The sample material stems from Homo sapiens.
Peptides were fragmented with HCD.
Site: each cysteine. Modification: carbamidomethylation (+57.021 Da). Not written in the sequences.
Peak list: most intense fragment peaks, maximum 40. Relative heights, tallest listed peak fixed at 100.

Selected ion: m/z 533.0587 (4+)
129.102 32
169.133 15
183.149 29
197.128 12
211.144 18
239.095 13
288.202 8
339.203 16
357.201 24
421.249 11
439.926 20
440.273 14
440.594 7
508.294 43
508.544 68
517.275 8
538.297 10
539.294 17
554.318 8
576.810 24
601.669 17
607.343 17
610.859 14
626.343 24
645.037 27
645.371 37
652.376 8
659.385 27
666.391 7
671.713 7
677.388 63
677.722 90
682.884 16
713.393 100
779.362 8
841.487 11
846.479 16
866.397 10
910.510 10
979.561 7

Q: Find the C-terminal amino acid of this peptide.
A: Lysine, symbol K.

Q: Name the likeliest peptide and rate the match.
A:
1. VPLQAQKLVSSHKPVQNQK | 0.99

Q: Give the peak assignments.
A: y6 = 713.393; y18(3+) 13C = 677.722; y18(4+) 13C = 508.544; y18(3+) = 677.388; y18(4+) = 508.294; y17(3+) 13C = 645.371; y1-H2O = 129.102; int. PL-CO = 183.149; y17(3+) = 645.037; y10(2+) = 576.810; y6(2+) = 357.201; y11(2+) = 626.343; int. PL = 211.144; y16(3+) = 607.343; int. PLQ = 339.203; y15(2+) = 846.479; y12(2+) = 682.884; a2 = 169.133; b2 = 197.128; y7(2+) = 421.249; y7 = 841.487; y16(2+) = 910.510; int. PLQAQ = 538.297; y4 = 517.275; int. PLQAQK = 666.391